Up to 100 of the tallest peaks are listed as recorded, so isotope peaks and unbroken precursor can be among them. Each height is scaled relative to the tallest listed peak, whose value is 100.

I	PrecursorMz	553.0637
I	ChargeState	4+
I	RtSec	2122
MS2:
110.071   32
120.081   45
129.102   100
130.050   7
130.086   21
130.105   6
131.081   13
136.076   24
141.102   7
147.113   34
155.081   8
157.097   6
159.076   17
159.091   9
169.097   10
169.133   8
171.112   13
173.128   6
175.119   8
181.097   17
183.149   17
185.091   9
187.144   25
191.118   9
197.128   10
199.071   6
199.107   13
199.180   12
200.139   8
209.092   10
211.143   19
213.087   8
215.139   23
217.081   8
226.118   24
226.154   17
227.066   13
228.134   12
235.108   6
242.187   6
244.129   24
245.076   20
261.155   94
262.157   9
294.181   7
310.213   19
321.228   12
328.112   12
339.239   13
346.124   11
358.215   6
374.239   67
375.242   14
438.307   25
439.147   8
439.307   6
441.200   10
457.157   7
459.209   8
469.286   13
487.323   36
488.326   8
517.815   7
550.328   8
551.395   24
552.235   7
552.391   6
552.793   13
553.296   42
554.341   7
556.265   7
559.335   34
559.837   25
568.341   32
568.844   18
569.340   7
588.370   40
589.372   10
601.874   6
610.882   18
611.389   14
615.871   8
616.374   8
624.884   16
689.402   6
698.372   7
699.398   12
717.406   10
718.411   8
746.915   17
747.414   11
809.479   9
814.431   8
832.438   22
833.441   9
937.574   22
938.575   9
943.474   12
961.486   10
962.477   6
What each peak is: 129.102 [y1-H2O], 261.155 [y2], 374.239 [y3], 588.370 [y5], 487.323 [y4], 559.335 [b10-H2O^2], 147.113 [y1], 568.341 [b10^2], 559.837 [b10-H2O^2 isotope], 187.144 [int. TI-CO], 438.307 [b4], 244.129 [y2-NH3], 551.395 [b5], 215.139 [int. TI], 937.574 [b8], 832.438 [y7], 130.086 [y1-NH3], 245.076 [int. ED], 211.143 [b4-NH3^2], 310.213 [int. PLV], 568.844 [b10^2 isotope], 746.915 [b13^2], 181.097 [int. PT-H2O], 226.154 [b2], 624.884 [b11^2], 375.242 [y3 isotope], 469.286 [b8^2], 199.107 [int. PT], 227.066 [int. ED-H2O], 171.112 [int. PT-CO], 339.239 [b3], 131.081 [y2^2], 328.112 [int. DET-H2O], 228.134 [int. IN], 321.228 [b3-H2O], 699.398 [y6-H2O], 943.474 [y8-H2O], 346.124 [int. DET], 747.414 [b13^2 isotope], 197.128 [int. TI-H2O], 717.406 [y6], 589.372 [y5 isotope], 961.486 [y8], 262.157 [y2 isotope], 833.441 [y7 isotope], 938.575 [b8 isotope], 616.374 [b11-NH3^2], 615.871 [b11-H2O^2], 814.431 [y7-H2O], 488.326 [y4 isotope], 217.081 [int. ED-CO], 200.139 [int. IN-CO], 718.411 [y6 isotope], 459.209 [int. TIED], 517.815 [b9^2], 689.402 [b12^2], 242.187 [int. LK], 439.307 [b4 isotope], 130.105 [y1-H2O isotope]
Putative IDs:
* KPLVLKEEPTIEDETLINK: 99%
Modifications: none; Calculated monoisotopic mass: 2208.2253 Da; Precursor mass error: +0.2 ppm; Explained intensity: 70%; Measured neutral mass: 2208.226 Da; Stretches of unproven order: K1-P2, K6-E8

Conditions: Sample conditions: run type: standard. Note that fragmentation was by HCD. Material: synthetic peptides.